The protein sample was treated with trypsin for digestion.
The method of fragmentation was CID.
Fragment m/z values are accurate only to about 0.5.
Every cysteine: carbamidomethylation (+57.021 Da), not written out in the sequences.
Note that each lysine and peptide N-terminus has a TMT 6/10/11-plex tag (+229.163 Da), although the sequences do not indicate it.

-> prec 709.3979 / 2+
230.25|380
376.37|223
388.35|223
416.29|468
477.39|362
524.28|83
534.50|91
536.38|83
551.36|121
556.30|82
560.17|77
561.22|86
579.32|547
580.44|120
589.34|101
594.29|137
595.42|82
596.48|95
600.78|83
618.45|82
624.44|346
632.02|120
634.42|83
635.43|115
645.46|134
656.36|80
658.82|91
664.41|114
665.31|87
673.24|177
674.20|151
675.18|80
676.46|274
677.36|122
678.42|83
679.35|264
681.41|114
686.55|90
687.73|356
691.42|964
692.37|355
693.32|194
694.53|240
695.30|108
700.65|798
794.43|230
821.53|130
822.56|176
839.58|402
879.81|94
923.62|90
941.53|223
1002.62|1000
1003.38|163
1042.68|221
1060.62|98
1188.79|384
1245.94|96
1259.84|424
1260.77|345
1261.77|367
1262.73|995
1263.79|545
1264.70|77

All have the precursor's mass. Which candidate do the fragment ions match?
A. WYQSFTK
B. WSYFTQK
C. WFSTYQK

Answer: A
The matched b and y ions number 10 for A, 4 for B and 4 for C.

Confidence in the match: strong, 95%
What each peak is:
y1	376.37
a1	388.35
b1	416.29
y2	477.39
a2	551.36
b2	579.32
b2 M+1	580.44
y3	624.44
a3	679.35
precursor-H2O++	700.65
b4	794.43
y5-H2O	821.53
y5-NH3	822.56
y5	839.58
b5	941.53
y6	1002.62
b6	1042.68